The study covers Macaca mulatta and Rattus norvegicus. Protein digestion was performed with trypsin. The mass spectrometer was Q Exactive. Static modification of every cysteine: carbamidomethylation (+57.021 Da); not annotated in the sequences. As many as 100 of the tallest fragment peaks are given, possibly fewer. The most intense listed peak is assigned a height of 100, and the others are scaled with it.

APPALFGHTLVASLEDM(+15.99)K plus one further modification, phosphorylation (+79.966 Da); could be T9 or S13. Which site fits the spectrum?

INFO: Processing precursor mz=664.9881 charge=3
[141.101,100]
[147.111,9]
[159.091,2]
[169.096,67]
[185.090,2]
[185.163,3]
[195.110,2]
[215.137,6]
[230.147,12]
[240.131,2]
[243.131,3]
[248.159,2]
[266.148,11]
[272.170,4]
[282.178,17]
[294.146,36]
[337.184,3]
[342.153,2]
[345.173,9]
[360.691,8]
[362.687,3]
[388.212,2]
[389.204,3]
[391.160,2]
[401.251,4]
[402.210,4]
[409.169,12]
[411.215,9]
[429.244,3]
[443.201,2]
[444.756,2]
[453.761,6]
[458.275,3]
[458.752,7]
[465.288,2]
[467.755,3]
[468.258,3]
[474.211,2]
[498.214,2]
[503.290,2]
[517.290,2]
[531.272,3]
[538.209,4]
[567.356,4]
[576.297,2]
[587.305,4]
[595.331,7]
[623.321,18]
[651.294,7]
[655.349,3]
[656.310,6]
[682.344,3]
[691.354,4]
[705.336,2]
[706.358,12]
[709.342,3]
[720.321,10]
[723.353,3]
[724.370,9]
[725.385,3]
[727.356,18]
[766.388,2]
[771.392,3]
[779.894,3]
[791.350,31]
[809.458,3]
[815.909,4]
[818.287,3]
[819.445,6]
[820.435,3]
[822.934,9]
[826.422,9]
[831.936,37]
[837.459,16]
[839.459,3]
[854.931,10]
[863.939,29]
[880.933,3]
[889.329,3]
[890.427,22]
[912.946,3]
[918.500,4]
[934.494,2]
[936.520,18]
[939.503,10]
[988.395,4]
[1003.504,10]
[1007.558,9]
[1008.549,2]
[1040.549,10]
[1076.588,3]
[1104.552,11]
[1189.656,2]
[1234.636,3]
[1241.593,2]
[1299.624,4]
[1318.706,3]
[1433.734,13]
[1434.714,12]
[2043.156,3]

Compatible with y6 at 818.287, y7 at 889.329 and y8 at 988.395: S13. Not compatible: T9. The site is S13, that is, APPALFGHTLVAS(+79.97)LEDM(+15.99)K.

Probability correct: 99%
Fragment matches: a2 = 141.101, y1 = 147.111, b2 = 169.096, int(PP) = 195.110, int(TL) = 215.137, y2-CH4SO = 230.147, int(LE) = 243.131, b3 = 266.148, int(PAL) = 282.178, y2 = 294.146, b4 = 337.184, int(FGH) = 342.153, y3-CH4SO = 345.173, y3-H2O = 391.160, y3 = 409.169, int(PALF) = 429.244, int(FGHT) = 443.201, y4-CH4SO = 474.211, y4 = 538.209, int(PALFGH) = 623.321, y5 = 651.294, y6-H3PO4 = 720.321, y13-H3PO4 2+ = 723.353, y14-H3PO4 2+ = 779.894, y7-H3PO4 = 791.350, y6 = 818.287, y16-H3PO4 2+ = 863.939, y7 = 889.329, y8-H3PO4 = 890.427, y8 = 988.395, y9-H3PO4 = 1003.504, y10-H3PO4 = 1104.552